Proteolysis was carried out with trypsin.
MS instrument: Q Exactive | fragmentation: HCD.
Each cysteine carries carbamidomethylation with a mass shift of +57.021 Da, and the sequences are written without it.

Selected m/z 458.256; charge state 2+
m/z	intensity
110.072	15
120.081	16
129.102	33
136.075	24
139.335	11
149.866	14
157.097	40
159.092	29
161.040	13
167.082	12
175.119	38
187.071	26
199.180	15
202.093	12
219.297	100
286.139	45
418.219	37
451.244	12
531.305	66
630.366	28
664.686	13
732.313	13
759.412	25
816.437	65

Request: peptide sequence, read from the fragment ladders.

The uncharged mass of the precursor at m/z 458.256 (2+) is 914.497 Da.

y ladder (C-terminus first), start = water + proton (19.018):
y1 175.119: +156.101 = R
y3 418.219: +243.100 = maybe D + Q, or E + N, or G + W; order not shown
y4 531.305: +113.086 = L/I
y5 630.366: +99.061 = V
y6 759.412: +129.046 = E
y7 816.437: +57.025 = G
Subtracting the last y ion from MH+: 99.07 = V

b ladder, starting at 1.007 for a proton, read from the N-terminus:
b? 157.097: +156.090 = maybe R, or G + V; order not shown
b? 286.139: +129.042 = E

Sequence with mass gaps: VGEVL[gap 243.100]R. Each L may be isoleucine.

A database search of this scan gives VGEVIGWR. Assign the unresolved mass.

243.100: GW, 243.101 by calculation
Calculated mass 914.497 Da; observed 914.497 Da.

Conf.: secure, 99%
Annotation: 531.305: y4; 816.437: y7; 286.139: b3; 157.097: b2; 175.119: y1; 418.219: y3; 129.102: a2; 159.092: Imm-W; 630.366: y5; 187.071: int. GE; 759.412: y6